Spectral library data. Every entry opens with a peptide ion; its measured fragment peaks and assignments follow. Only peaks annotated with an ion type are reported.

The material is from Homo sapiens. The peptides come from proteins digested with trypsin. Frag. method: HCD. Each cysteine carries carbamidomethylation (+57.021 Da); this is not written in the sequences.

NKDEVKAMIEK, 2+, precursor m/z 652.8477
102.055	5	E immonium
129.103	100	y1-H2O
130.087	19	y1-NH3
147.113	33	y1
225.135	8	b2-H2O
226.119	36	b2-NH3
243.145	22	b2
258.145	21	y2-H2O
276.156	24	y2
340.162	6	b3-H2O
341.146	6	b3-NH3
358.173	18	b3
389.240	11	y3
444.264	4	internal-KAMI
487.215	7	b4
520.280	9	y4
531.779	6	y9²⁺
573.308	5	y5-H2O
586.281	10	b5
591.319	17	y5
595.827	24	y10²⁺
643.847	9	prec-H2O²⁺
644.336	51	prec-NH3²⁺
714.378	4	b6
719.414	16	y6
818.482	14	y7
916.451	9	b8
947.524	22	y8
1012.513	4	b9-NH3
1029.541	15	b9
1044.544	5	y9-H2O
1045.530	3	y9-NH3
1062.552	70	y9
1158.587	11	b10
Chance of being right: 0.99

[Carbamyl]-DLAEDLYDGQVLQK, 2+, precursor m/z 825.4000
101.071	11	Q immonium
129.102	29	y1-H2O
130.086	18	y1-NH3
136.076	18	Y immonium
147.113	28	y1
185.128	5	internal-LA
186.087	5	internal-GQ
201.087	6	internal-AE
201.123	6	internal-DL-CO
229.118	5	internal-DL
242.150	7	internal-LQ
245.077	4	internal-ED
257.161	6	y2-H2O
258.144	15	y2-NH3
272.124	100	b2
275.171	18	y2
314.172	6	internal-LAE
316.114	11	internal-AED
325.150	22	b3-H2O
343.161	59	b3
388.256	30	y3
429.198	23	internal-LAED
472.203	14	b4
487.323	14	y4
587.231	28	b5
672.402	16	y6
787.429	32	y7
950.494	60	y8
1063.575	21	y9
1178.599	20	y10
1307.651	13	y11
Chance of being right: 0.99

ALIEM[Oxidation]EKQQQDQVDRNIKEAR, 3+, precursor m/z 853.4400
157.134	13	a2
175.120	9	y1
185.129	22	b2
246.156	37	y2
298.213	6	b3
427.257	3	b4
443.766	21	y7²⁺
614.843	15	y10²⁺
736.386	4	y12²⁺
754.371	12	y18³⁺
792.067	23	y19³⁺
792.399	36	y19³⁺ M+1
800.420	9	y13²⁺
832.106	100	prec-CH4SO³⁺
847.440	14	prec-H2O³⁺
847.767	26	prec-NH3³⁺
864.442	20	y14²⁺
928.493	11	y15²⁺
993.008	12	y16²⁺
1034.536	9	y17-CH4SO²⁺
1066.528	12	y17²⁺
1099.056	11	y18-CH4SO²⁺
1122.047	3	y18-H2O²⁺
1131.046	15	y18²⁺
1155.598	3	y19-CH4SO²⁺
1156.095	7	y19-CH4SO²⁺ M+1
1157.084	10	b19²⁺
1187.595	8	y19²⁺
Chance of being right: 0.99